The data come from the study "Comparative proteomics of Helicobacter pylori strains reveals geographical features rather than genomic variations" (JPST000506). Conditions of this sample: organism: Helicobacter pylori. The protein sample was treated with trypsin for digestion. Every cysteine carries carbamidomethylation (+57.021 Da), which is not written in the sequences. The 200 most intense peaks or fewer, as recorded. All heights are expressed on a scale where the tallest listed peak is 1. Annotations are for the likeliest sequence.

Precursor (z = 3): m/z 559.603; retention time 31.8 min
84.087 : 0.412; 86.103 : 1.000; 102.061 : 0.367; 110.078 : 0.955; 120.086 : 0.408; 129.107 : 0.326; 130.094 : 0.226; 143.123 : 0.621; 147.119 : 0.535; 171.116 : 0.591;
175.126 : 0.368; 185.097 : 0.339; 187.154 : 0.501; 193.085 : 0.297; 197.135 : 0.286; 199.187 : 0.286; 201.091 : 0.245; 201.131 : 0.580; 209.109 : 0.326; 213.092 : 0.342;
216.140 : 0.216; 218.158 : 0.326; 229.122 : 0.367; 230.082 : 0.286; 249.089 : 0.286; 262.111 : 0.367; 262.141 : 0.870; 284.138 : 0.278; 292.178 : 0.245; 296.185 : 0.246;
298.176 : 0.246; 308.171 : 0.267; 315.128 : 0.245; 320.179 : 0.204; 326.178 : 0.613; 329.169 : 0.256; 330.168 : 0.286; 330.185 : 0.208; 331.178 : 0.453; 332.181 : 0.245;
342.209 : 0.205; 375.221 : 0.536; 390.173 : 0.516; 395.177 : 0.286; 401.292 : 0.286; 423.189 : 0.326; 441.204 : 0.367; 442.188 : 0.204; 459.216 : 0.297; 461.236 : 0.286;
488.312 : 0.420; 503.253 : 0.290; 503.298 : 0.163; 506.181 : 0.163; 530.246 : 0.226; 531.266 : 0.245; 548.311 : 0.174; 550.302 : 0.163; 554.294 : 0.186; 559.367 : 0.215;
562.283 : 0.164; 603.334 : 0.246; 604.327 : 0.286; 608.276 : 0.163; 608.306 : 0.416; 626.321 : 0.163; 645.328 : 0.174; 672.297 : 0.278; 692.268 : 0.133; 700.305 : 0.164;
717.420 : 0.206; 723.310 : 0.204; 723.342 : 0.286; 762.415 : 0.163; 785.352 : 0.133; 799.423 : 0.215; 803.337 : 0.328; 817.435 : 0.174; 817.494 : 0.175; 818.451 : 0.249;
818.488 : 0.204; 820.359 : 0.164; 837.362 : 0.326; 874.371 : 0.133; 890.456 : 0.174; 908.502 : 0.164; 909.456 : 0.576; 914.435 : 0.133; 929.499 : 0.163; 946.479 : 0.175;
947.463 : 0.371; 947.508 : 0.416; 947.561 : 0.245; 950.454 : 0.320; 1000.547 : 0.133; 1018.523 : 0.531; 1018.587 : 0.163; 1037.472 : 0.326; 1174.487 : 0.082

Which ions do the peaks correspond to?
218.16 y(2) +AK, 461.24 y(4) +NE, 608.31 y(5) +F, 723.34 y(6) +D, 837.36 y(7) +N, 950.45 y(8) +I, 1037.47 y(9) +S, 390.17 b(3) +M(ox)EL, 503.25 b(4) +L, 201.13 y(2)-NH3, 329.17 y(3)-H2O, 330.17 y(3)-NH3, 820.36 y(7)-NH3, 249.09 a(2)

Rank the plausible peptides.
1. M(ox)ELLHSINDFNEAK - very strong, 99%